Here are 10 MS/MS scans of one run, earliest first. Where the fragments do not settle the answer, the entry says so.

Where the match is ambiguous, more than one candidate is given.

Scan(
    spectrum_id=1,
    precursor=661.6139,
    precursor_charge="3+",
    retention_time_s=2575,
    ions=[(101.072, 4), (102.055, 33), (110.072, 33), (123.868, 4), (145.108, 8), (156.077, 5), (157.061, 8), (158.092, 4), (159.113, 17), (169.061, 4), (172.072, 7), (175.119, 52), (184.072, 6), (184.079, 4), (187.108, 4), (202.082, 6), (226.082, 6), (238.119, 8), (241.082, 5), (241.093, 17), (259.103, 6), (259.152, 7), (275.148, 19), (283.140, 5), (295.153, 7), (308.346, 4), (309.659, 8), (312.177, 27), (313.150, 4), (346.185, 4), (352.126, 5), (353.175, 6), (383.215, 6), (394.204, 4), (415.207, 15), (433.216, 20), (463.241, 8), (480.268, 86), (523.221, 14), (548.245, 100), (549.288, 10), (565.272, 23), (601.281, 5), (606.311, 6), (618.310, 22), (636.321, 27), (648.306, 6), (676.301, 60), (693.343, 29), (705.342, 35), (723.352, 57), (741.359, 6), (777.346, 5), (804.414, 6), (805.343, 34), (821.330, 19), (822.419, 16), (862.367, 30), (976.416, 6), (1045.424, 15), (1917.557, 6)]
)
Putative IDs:
* [+144.1021]-NSSDQEGNSVSSS[+79.9663]PAHR [99%]
Interpreted peaks: 548.25 (b4), 480.27 (y4), 676.30 (b5), 723.35 (y7-H3PO4), 175.12 (y1), 805.34 (b6), 110.07 (imm H), 102.06 (imm E), 862.37 (b7), 636.32 (y6-H3PO4), 312.18 (y2), 433.22 (b3), 275.15 (y5-H3PO4^2), 821.33 (y7), 241.09 (int(GNS-H2O)), 159.11 (int(SV-CO)), 822.42 (y8-H3PO4), 415.21 (b3-H2O), 1045.42 (b9-H2O), 549.29 (y5-H3PO4), 145.11 (intact tag), 463.24 (y4-NH3), 259.15 (b1), 295.15 (y2-NH3), 172.07 (int(GN)), 202.08 (int(NS)), 184.07 (int(NS-H2O)), 259.10 (int(GNS)), 976.42 (b8), 648.31 (a5), 383.22 (y3), 777.35 (a6), 158.09 (y1-NH3), 346.19 (b2), 187.11 (int(SV)), 101.07 (imm Q)

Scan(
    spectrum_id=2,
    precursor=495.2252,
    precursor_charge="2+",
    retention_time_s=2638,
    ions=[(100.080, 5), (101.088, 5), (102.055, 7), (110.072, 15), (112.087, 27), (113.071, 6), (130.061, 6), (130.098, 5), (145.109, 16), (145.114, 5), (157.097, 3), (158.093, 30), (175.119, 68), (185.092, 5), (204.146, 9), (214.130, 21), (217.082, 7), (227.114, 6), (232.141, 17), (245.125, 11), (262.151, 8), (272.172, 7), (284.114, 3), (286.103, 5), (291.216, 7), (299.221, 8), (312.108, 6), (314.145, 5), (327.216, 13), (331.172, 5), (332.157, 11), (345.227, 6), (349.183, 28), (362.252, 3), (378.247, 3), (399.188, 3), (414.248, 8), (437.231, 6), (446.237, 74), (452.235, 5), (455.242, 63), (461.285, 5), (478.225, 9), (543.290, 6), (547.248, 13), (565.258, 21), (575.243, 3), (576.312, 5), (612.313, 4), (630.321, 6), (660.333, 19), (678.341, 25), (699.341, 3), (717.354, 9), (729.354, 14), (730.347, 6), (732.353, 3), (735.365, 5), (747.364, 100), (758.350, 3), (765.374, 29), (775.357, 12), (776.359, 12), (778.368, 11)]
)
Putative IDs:
* [+144.1021]-S[+79.9663]ISESSR [65%]
* [+144.1021]-SIS[+79.9663]ESSR [30%]
The fragments leave the site open.
Interpreted peaks for the leading candidate: 446.24 (precursor-H3PO4^2), 175.12 (y1), 158.09 (y1-NH3), 349.18 (y3), 112.09 (imm R-NH3), 678.34 (y6), 565.26 (y5), 660.33 (y6-H2O), 145.11 (intact tag), 547.25 (y5-H2O), 327.22 (b2-H3PO4), 245.13 (y2-NH3), 332.16 (y3-NH3), 478.23 (y4), 717.35 (b6-H3PO4), 262.15 (y2), 414.25 (b3-H3PO4), 217.08 (int(SE)), 102.06 (imm E), 312.11 (b1), 630.32 (b5-H3PO4), 543.29 (b4-H3PO4), 331.17 (y3-H2O), 284.11 (a1)

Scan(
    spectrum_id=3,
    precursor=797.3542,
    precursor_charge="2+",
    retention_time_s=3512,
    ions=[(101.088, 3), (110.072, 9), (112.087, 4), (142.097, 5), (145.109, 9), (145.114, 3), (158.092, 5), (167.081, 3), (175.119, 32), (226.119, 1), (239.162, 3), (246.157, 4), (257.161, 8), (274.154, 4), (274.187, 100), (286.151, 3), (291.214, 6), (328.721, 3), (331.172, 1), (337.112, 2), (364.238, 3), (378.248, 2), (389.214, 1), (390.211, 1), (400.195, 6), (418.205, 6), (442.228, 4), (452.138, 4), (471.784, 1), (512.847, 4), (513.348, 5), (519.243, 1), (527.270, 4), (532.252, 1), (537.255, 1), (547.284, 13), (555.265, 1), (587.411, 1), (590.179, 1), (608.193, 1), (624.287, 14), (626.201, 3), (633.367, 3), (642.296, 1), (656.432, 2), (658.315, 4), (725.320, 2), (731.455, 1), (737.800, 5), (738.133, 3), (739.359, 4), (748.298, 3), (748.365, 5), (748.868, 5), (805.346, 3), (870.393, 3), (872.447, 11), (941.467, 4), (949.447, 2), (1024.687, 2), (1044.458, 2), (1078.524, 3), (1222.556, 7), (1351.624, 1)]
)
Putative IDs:
* [+144.1021]-EGSHS[+79.9663]PLDSADVR [99%]
Interpreted peaks: 274.19 (y2), 175.12 (y1), 624.29 (b5-H3PO4), 547.28 (y5), 872.45 (y8), 145.11 (intact tag), 110.07 (imm H), 257.16 (y2-NH3), 1222.56 (b11-H3PO4), 400.20 (b3-H2O), 418.21 (b3), 748.87 (precursor-H3PO4^2 13C), 158.09 (y1-NH3), 748.37 (precursor-H3PO4^2), 527.27 (a4), 112.09 (imm R-NH3), 941.47 (y9-H3PO4), 274.15 (b1), 246.16 (a1), 1078.52 (y10-H3PO4), 949.45 (b8-H3PO4), 390.21 (a3), 331.17 (b2), 555.27 (b4), 389.21 (y3), 537.26 (b4-H2O)

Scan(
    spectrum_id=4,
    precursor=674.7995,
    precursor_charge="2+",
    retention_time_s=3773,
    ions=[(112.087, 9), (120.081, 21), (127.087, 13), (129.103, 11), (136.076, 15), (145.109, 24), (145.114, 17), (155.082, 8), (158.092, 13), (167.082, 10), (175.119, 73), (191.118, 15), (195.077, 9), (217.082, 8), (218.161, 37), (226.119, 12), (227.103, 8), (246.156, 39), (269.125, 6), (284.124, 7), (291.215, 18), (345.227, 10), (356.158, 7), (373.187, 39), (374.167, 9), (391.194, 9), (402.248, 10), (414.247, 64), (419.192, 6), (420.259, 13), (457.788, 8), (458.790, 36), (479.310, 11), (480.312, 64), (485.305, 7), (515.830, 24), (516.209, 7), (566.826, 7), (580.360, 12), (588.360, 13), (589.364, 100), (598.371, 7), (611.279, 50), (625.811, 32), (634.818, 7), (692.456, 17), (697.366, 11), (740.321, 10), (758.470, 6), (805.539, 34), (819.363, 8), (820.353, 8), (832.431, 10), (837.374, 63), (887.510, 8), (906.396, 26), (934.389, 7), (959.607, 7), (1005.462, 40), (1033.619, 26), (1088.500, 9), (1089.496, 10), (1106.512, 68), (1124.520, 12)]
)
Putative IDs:
* [+144.1021]-TVS[+79.9663]PEGYSER [99%]
Interpreted peaks: 175.12 (y1), 414.25 (b3-H3PO4), 837.37 (y7), 611.28 (y5), 1005.46 (y9-H3PO4), 373.19 (y3-H2O), 246.16 (b1), 218.16 (a1), 625.81 (precursor-H3PO4^2), 906.40 (y8-H3PO4), 145.11 (intact tag), 136.08 (imm Y), 158.09 (y1-NH3), 697.37 (b6-H3PO4), 345.23 (b2), 740.32 (y6), 374.17 (y3-NH3), 112.09 (imm R-NH3), 391.19 (y3), 227.10 (int(PE)), 819.36 (y7-H2O), 820.35 (y7-NH3), 217.08 (int(SE)), 284.12 (int(PEG)), 419.19 (y7^2)

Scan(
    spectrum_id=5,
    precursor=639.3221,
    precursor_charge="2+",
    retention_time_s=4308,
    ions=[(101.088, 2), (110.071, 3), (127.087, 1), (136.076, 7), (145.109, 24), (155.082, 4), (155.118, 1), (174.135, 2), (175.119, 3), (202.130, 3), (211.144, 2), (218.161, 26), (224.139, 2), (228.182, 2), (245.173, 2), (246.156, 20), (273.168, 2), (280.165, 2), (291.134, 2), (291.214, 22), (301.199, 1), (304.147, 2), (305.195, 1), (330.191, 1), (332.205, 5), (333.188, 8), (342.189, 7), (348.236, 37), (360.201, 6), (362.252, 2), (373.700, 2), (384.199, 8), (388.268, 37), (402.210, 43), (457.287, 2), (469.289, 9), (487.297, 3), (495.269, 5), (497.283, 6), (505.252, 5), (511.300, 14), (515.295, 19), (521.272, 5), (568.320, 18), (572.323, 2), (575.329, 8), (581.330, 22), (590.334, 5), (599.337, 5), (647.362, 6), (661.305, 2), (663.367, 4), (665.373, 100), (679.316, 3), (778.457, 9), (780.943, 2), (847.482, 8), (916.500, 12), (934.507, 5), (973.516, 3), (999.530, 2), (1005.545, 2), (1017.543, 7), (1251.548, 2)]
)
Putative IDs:
* [+144.1021]-TSS[+79.9663]LPGYGK[+144.1021] [98%]
Interpreted peaks: 665.37 (y5), 402.21 (b3-H3PO4), 348.24 (y2), 218.16 (a1), 145.11 (intact tag), 291.21 (y1), 246.16 (b1), 515.30 (b4-H3PO4), 568.32 (y4), 511.30 (y3), 778.46 (y6), 333.19 (b2), 847.48 (y7-H3PO4), 136.08 (imm Y), 590.33 (precursor-H3PO4^2), 934.51 (y8-H3PO4), 155.08 (int(PG)), 211.14 (int(LP)), 305.20 (a2), 127.09 (int(PG-CO))

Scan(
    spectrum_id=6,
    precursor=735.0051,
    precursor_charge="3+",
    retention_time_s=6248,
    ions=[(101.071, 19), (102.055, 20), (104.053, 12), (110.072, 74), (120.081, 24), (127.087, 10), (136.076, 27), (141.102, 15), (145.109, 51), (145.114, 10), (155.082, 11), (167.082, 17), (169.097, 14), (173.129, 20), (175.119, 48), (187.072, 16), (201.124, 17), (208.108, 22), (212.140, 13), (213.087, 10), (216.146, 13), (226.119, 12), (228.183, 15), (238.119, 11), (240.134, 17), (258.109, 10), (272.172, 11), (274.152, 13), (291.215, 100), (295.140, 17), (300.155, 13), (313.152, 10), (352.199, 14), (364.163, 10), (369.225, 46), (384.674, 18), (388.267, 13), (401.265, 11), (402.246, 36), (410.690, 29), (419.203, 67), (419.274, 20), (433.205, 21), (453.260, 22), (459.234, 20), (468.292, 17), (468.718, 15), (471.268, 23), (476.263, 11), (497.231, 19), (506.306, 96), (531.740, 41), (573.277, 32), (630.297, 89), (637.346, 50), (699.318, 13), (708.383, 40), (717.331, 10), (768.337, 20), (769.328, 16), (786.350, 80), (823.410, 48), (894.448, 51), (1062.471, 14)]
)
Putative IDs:
* [+144.1021]-EANNGSS[+79.9663]PAGSLADAMSQK[+144.1021] [75%]
* [+144.1021]-EANNGS[+79.9663]SPAGSLADAMSQK[+144.1021] [25%]
The fragments leave the site open.
Interpreted peaks for the leading candidate: 291.22 (y1), 506.31 (y3), 630.30 (b5), 786.35 (b7-H3PO4), 145.11 (intact tag), 894.45 (y7), 637.35 (y4), 823.41 (y6), 708.38 (y5), 402.25 (y2-NH3), 573.28 (b4), 459.23 (b3), 173.13 (int(SL-CO)), 419.27 (y2), 102.06 (imm E), 101.07 (imm Q), 201.12 (int(SL)), 187.07 (int(AD)), 141.10 (int(PA-CO)), 169.10 (int(PA)), 274.15 (b1), 699.32 (b6-H2O), 300.16 (int(LAD)), 226.12 (int(PAG)), 104.05 (imm M), 401.27 (y2-H2O), 258.11 (int(ADA)), 313.15 (int(PAGS)), 717.33 (b6)

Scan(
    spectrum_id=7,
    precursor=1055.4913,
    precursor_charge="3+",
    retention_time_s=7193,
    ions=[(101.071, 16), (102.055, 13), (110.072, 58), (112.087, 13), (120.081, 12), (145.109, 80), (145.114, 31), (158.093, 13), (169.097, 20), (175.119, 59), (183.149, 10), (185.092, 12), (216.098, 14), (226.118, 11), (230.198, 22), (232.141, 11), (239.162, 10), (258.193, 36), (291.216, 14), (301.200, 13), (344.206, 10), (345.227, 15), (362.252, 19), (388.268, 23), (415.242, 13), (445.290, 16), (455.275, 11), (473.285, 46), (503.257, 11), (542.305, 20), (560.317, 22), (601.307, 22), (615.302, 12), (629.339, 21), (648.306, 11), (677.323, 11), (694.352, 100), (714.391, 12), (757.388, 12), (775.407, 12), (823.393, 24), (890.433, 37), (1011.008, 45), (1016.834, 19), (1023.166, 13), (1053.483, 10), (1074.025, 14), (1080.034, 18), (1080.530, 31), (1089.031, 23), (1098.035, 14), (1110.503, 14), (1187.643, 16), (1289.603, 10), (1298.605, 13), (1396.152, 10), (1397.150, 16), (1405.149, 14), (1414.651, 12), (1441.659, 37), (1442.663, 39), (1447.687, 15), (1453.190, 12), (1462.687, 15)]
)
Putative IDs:
* [+144.1021]-LSQSSQDSS[+79.9663]PVRNLPSFGTEEPAYSTR [90%]
* [+144.1021]-LSQSSQDS[+79.9663]SPVRNLPSFGTEEPAYSTR [5%]
The fragments leave the site open.
Interpreted peaks for the leading candidate: 694.35 (y6), 145.11 (intact tag), 175.12 (y1), 473.29 (b3), 1011.01 (y18^2), 1442.66 (y13 13C), 890.43 (b7), 1441.66 (y13), 258.19 (b1), 823.39 (y7), 1089.03 (y20-H3PO4^2), 230.20 (a1), 560.32 (b4), 629.34 (b5-H2O), 169.10 (int(PA)), 542.31 (b4-H2O), 101.07 (imm Q), 445.29 (a3), 345.23 (b2), 1110.50 (y10), 1405.15 (y26-H3PO4^2), 216.10 (int(SQ)), 102.06 (imm E), 158.09 (y1-NH3), 112.09 (imm R-NH3), 775.41 (b6), 185.09 (int(PS)), 120.08 (imm F), 455.28 (b3-H2O), 677.32 (y6-NH3), 1053.48 (y9)

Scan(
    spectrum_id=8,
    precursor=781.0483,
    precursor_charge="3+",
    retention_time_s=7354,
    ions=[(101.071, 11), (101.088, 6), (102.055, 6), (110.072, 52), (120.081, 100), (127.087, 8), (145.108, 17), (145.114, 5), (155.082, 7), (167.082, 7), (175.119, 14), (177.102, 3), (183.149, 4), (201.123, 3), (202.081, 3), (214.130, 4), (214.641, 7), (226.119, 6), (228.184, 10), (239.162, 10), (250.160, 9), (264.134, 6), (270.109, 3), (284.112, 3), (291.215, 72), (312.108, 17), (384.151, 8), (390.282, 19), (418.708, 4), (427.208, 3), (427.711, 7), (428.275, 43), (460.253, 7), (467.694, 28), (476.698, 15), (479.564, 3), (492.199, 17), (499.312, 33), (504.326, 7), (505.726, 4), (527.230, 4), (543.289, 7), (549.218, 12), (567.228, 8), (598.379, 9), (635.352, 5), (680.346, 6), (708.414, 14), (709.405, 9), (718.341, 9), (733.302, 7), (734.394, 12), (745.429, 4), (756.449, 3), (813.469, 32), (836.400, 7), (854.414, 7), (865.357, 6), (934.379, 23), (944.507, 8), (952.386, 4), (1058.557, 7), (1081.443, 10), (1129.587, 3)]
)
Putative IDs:
* [+144.1021]-S[+79.9663]PTGPSNSFLANMGGTVAHK[+144.1021] [99%]
Interpreted peaks: 120.08 (imm F), 291.22 (y1), 110.07 (imm H), 428.28 (y2), 499.31 (y3), 813.47 (y7), 934.38 (b8-H2O), 145.11 (intact tag), 492.20 (b3-H2O), 312.11 (b1), 549.22 (b4-H2O), 1081.44 (b9-H2O), 250.16 (y3^2), 598.38 (y4), 944.51 (y8), 567.23 (b4), 127.09 (int(GP-CO)), 155.08 (int(GP)), 214.64 (y2^2), 733.30 (b6-H2O), 1058.56 (y9), 854.41 (b8-H3PO4), 865.36 (b7), 952.39 (b8), 756.45 (y6), 201.12 (int(TV)), 284.11 (a1), 202.08 (int(SN)), 1129.59 (y10)

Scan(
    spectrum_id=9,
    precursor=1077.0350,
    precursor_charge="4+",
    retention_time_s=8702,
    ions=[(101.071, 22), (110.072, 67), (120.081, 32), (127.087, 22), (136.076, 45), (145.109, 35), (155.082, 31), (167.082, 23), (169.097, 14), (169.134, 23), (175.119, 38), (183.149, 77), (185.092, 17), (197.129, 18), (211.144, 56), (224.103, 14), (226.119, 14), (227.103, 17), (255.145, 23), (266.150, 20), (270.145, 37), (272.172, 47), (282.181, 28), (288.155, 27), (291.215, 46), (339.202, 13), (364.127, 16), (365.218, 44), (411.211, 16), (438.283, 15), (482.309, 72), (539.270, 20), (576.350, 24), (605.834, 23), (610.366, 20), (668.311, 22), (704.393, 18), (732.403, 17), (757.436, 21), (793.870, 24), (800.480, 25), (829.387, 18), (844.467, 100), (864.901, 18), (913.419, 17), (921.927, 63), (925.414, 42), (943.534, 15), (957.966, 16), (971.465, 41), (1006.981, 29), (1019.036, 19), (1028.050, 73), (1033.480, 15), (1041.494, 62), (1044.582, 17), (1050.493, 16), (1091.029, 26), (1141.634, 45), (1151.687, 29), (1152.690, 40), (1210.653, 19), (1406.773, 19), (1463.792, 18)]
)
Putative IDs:
* [+144.1021]-EHQEQEPELGGAHAANVASVPIATYGPVS[+79.9663]PTVSFQPLPR [99%]
Interpreted peaks: 844.47 (y7), 183.15 (int(PI-CO)), 482.31 (y4), 110.07 (imm H), 921.93 (b16^2), 1041.49 (b19-H2O^2), 211.14 (int(PI)), 272.17 (y2), 136.08 (imm Y), 1141.63 (y10), 925.41 (b6), 971.47 (b17^2), 175.12 (y1), 270.15 (int(TVS-H2O)), 145.11 (intact tag), 120.08 (imm F), 155.08 (int(GP)), 1006.98 (b18^2), 282.18 (int(PIA)), 288.16 (int(TVS)), 1091.03 (b20-H2O^2), 793.87 (b13^2), 605.83 (y11-H3PO4^2), 169.13 (int(VP-CO)), 255.15 (y2-NH3), 127.09 (int(GP-CO)), 101.07 (imm Q), 668.31 (b4), 757.44 (y6), 539.27 (b3), 610.37 (y5), 1210.65 (y11-H3PO4), 1406.77 (y13-H3PO4), 197.13 (int(VP)), 829.39 (b14^2), 864.90 (b15^2), 1463.79 (y14-H3PO4), 913.42 (b16-NH3^2), 1044.58 (y9), 732.40 (y14-H3PO4^2), 227.10 (int(EP)), 411.21 (b2), 364.13 (int(PVS[+79.9663])), 1050.49 (b19^2), 943.53 (y8), 226.12 (int(QP)), 339.20 (int(QPL))

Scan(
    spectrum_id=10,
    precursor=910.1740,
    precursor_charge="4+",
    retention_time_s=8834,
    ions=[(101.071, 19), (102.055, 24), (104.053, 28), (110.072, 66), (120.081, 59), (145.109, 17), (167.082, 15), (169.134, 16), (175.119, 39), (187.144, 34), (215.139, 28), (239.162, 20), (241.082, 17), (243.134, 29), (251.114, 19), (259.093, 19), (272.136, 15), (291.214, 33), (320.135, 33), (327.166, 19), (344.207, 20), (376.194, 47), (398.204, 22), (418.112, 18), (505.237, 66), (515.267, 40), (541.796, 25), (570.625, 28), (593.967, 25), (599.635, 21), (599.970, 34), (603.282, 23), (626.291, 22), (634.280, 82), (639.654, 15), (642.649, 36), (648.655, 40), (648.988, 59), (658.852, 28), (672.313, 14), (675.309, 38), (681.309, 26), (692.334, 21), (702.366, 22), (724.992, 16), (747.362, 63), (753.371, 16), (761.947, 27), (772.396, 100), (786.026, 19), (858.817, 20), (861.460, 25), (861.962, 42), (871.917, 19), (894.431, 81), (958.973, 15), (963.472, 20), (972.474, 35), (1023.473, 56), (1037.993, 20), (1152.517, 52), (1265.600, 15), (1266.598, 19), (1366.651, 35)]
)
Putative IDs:
* [+144.1021]-GAASTHTGVRPHSAS[+79.9663]PSSEMVTLEEFLEESNR [95%]
Interpreted peaks: 772.40 (b15-H3PO4^2), 634.28 (y5), 894.43 (y7), 110.07 (imm H), 505.24 (y4), 747.36 (y6), 120.08 (imm F), 1023.47 (y8), 1152.52 (y9), 376.19 (y3), 175.12 (y1), 675.31 (y11-NH3^2), 972.47 (b19-H3PO4^2), 1366.65 (y11), 187.14 (int(TL-CO)), 243.13 (int(LE)), 104.05 (imm M), 215.14 (int(TL)), 658.85 (b12^2), 681.31 (b19^3), 541.80 (b10^2), 102.06 (imm E), 702.37 (b13^2), 1037.99 (b20-H3PO4^2), 344.21 (b3), 259.09 (int(EE)), 1266.60 (y10 13C), 241.08 (int(EE-H2O)), 145.11 (intact tag), 724.99 (b20^3), 1265.60 (y10), 272.14 (y2-NH3)

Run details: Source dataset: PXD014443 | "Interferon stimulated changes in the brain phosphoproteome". The sample is from Mus musculus. Sample conditions: material: primary astrocytes; extract: singly phosphorylated peptides; fraction: 2. Proteolysis was carried out with trypsin. Spectra were acquired on Q Exactive.